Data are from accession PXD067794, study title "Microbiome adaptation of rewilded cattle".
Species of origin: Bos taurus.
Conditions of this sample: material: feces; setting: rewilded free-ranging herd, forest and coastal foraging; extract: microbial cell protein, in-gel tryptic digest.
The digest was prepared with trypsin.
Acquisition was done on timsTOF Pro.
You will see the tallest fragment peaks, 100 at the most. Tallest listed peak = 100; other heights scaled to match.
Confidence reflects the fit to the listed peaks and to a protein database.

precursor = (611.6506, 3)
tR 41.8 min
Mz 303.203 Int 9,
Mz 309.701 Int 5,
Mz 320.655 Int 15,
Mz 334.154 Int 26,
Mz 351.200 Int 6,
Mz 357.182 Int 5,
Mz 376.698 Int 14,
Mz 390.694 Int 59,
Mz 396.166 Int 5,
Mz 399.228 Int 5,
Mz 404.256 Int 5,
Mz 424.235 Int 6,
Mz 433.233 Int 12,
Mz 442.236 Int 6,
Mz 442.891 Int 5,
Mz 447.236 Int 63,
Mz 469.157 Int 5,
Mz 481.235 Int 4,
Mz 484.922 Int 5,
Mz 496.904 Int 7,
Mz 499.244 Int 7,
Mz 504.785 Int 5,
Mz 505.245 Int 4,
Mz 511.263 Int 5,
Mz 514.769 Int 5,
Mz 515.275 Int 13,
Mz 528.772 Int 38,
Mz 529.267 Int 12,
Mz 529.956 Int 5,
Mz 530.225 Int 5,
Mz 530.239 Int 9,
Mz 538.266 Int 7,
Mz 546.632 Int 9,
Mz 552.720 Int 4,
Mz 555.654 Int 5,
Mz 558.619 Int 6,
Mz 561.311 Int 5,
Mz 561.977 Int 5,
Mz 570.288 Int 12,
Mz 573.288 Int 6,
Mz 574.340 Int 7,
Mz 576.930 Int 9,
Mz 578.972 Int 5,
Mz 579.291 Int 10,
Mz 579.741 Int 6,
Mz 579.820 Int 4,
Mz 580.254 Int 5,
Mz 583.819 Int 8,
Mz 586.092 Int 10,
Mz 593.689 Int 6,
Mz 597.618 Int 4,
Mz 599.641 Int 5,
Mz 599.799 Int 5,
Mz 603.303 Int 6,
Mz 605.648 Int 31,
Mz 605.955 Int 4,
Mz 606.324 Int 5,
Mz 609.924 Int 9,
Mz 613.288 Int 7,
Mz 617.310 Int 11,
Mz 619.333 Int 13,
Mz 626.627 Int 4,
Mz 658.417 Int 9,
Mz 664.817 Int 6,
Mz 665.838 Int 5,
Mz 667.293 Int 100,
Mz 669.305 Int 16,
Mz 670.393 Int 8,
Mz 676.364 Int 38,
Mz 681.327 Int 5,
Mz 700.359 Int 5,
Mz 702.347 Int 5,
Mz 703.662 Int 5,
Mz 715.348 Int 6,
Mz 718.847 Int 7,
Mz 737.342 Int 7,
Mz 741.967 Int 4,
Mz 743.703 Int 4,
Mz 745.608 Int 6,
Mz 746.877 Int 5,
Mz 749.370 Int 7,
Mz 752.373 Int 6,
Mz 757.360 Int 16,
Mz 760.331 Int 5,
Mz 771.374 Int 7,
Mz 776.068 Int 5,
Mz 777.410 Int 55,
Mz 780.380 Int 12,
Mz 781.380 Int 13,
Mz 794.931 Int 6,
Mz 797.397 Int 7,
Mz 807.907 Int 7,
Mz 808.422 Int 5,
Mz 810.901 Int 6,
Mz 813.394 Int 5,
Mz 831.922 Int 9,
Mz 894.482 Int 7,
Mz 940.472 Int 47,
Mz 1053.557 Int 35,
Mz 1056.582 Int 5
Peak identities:
y3 303.203
y4 404.256
y6 619.333
y7 676.364
y8 777.410
y9 940.472
y10 1053.557
y11^2 583.819
b4 530.239
b5 667.293
b5^2 334.154
b6 780.380
b6^2 390.694
b7^2 447.236
b8^2 528.772
b9^2 579.291
b11^2 664.817
b12^2 715.348
b9-H2O^2 570.288
b13-NH3^2 757.360
precursor-H2O^3 605.648
Suggested sequence: [Gln->pyro-Glu]-QRFDHILYTGNTTVGK [firm, 99%]
Modified residues: cyclisation to pyroglutamate on the N-terminus
Chemical formula: C82H125N23O25
Calculated mass: 1831.9217 Da
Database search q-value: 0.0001
Organism: Bos taurus
Neutral mass: 1831.930 Da